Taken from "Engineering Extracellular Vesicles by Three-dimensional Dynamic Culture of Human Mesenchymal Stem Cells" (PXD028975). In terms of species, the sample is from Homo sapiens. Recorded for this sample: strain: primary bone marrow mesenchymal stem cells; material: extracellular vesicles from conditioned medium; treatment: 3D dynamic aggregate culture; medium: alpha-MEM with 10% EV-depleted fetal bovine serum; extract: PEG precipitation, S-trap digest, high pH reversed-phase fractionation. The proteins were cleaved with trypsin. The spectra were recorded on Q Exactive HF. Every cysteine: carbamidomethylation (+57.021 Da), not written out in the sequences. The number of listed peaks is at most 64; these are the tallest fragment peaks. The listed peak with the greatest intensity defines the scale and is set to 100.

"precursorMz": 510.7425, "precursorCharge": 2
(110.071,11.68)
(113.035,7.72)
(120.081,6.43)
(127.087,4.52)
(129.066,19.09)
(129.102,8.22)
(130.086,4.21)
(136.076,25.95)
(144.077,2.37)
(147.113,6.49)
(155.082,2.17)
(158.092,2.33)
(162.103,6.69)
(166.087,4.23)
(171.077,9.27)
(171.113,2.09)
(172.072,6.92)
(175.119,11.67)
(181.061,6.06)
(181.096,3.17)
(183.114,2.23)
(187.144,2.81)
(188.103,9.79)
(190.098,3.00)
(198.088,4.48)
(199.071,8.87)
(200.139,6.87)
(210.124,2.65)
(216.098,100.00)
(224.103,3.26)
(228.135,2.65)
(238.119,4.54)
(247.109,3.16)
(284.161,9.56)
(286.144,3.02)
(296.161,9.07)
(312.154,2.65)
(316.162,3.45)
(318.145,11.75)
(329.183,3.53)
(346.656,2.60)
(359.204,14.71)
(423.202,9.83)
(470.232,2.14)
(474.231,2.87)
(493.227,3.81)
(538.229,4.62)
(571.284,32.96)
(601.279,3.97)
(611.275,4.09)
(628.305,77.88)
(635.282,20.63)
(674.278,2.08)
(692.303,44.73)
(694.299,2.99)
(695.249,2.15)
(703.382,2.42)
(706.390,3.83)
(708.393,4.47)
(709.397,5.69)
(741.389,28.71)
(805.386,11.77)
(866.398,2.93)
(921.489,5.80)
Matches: {"TNIGPDTM(ox)R": "99%"}
Modified residues: oxidation on M8 | Molecular formula: C40H69N13O16S | Precursor error: -0.1 ppm | Explained intensity: 63% | Backbone bonds with an ion: 6 of 8 | Source protein: Fibronectin (FN1, P02751) | Position in protein: 1367-1375 | Protein's organism: Homo sapiens | Specificity: one end was not made by the enzyme
Peaks accounted for:
158.09: y1-NH3
175.12: y1
188.10: a2
198.09: b2-H2O
199.07: b2-NH3
216.10: b2
286.14: y5-CH4SO²⁺
312.15: b3-NH3
318.15: y5²⁺
329.18: b3
346.66: y6²⁺
359.20: y3-CH4SO
423.20: y3
474.23: y4-CH4SO
538.23: y4
571.28: y5-CH4SO
628.31: y6-CH4SO
635.28: y5
692.30: y6
741.39: y7-CH4SO
805.39: y7